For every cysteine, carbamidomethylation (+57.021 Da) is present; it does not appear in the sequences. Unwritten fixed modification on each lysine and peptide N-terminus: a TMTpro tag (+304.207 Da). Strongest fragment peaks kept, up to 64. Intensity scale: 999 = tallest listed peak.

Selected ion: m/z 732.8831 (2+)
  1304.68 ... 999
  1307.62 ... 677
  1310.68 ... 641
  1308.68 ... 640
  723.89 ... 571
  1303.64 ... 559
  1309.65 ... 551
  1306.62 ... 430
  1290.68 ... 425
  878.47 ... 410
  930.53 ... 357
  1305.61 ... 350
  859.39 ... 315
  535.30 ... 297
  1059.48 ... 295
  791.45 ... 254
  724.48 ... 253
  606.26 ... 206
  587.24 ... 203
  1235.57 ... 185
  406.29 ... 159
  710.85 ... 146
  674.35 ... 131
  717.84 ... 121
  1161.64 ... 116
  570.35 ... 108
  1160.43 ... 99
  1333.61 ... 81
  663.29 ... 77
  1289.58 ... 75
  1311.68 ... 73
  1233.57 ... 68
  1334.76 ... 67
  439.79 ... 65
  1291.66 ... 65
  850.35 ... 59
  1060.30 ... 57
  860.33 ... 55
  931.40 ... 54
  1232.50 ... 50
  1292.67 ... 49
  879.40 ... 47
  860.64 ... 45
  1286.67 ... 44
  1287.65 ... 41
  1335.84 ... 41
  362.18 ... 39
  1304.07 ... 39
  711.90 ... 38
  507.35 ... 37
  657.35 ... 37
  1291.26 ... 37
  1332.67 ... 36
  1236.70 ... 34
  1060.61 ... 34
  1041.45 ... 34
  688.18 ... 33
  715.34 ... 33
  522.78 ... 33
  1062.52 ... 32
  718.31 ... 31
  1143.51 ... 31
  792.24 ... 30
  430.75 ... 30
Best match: TEAGQSPSVER
Match probability: 0.99
Mods: only the fixed ones
Share of listed intensity explained: 38%
Bonds covered: 9 of 10
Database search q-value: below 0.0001
From protein: methylmalonyl-CoA mutase (KY5_0406, A0A291Q1Q7)
Protein positions: 575-585
Taxon: Streptomyces formicae
Neutral mass: 1463.752 Da
Ion assignments: 406.29 [b1], 507.35 [a2], 535.30 [b2], 570.35 [y5-NH3], 587.24 [y5], 606.26 [b3], 657.35 [y6-NH3], 663.29 [b4], 674.35 [y6], 723.89 [prec-H2O^2], 791.45 [b5], 859.39 [y8], 860.33 [y8 M+1], 878.47 [b6], 879.40 [b6 M+1], 930.53 [y9], 931.40 [y9 M+1], 1041.45 [y10-H2O], 1059.48 [y10], 1060.30 [y10 M+1], 1062.52 [b8], 1143.51 [b9-H2O], 1161.64 [b9], 1290.68 [b10]

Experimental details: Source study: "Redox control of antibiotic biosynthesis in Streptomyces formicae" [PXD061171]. organism=Streptomyces formicae. Sample conditions: material: whole-cell biomass; medium: SFM agar; time: 5 days growth. Digested with trypsin. MS/MS on Orbitrap Eclipse, fragmentation by CID. Fragment tolerance: 0.5 m/z.